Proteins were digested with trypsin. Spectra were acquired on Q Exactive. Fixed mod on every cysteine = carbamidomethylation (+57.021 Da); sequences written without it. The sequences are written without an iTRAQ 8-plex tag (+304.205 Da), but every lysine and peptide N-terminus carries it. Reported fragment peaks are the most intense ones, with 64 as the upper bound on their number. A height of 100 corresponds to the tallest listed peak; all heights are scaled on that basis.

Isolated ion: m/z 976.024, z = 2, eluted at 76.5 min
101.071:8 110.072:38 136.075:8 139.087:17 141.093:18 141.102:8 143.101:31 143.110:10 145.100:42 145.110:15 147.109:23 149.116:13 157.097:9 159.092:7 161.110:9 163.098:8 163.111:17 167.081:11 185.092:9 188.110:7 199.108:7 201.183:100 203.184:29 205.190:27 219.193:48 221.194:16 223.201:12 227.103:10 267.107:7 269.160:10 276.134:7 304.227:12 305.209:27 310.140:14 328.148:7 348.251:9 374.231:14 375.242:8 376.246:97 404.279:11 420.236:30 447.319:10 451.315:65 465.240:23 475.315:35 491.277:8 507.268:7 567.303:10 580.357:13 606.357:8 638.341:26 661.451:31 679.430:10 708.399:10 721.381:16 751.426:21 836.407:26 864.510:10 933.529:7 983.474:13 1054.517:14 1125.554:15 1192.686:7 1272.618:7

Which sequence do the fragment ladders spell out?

The precursor at m/z 976.024, charge 2+, has a neutral mass of 1950.033 Da.

In the y series, reading runs from the C-terminus and begins at water plus a proton (19.018):
y1 451.315: +432.297 = K(+304.21)
y2 580.357: +129.042 = E
y3 679.430: +99.073 = V
How far from the last y ion to MH+? 1271.61 = a gap, left open

b ions, from the N-terminus, starting at a proton (1.007):
b1 376.246: +375.239 = A with the terminal +304.21
b2 475.315: +99.069 = V
b3 606.357: +131.042 = M
b4 721.381: +115.024 = D
b5 836.407: +115.026 = D
b6 983.474: +147.067 = F
b7 1054.517: +71.043 = A
b8 1125.554: +71.037 = A
b9 1272.618: +147.064 = F
Gap from the last b ion to MH+ - H2O: 660.41 = a gap, left open

Calculated mass 1950.038 Da; matched peptide AVMDDFAAFVEK.

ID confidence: very high, 99%
Ion assignments: 305.209 intact tag | 348.251 a1 | 376.246 b1 | 447.319 a2 | 451.315 y1 | 475.315 b2 | 580.357 y2 | 606.357 b3 | 679.430 y3 | 721.381 b4 | 836.407 b5 | 983.474 b6 | 1054.517 b7 | 1125.554 b8 | 1272.618 b9